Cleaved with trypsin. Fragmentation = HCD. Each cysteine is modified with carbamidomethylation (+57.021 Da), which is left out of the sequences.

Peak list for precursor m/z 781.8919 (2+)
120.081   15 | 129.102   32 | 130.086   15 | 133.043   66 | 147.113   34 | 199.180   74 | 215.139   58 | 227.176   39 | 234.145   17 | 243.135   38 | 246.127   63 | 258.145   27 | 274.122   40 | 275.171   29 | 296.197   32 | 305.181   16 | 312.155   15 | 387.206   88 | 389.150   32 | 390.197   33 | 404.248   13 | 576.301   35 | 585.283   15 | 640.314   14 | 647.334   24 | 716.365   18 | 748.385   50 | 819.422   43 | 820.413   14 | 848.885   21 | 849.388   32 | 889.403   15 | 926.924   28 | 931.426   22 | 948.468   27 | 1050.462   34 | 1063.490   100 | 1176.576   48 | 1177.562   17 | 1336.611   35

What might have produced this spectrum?
ILCIDEATASVDQK (0.99)

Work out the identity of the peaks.
147.11 [y1], 275.17 [y2], 390.20 [y3], 576.30 [y5], 647.33 [y6], 748.39 [y7], 819.42 [y8], 948.47 [y9], 1063.49 [y10], 1176.58 [y11], 1336.61 [y12], 227.18 [b2], 387.21 [b3], 129.10 [y1-H2O], 130.09 [y1-NH3], 258.15 [y2-NH3], 199.18 [a2], 246.13 [internal-LC-CO], 274.12 [internal-LC], 389.15 [internal-CID], 133.04 [immonium C(cam)]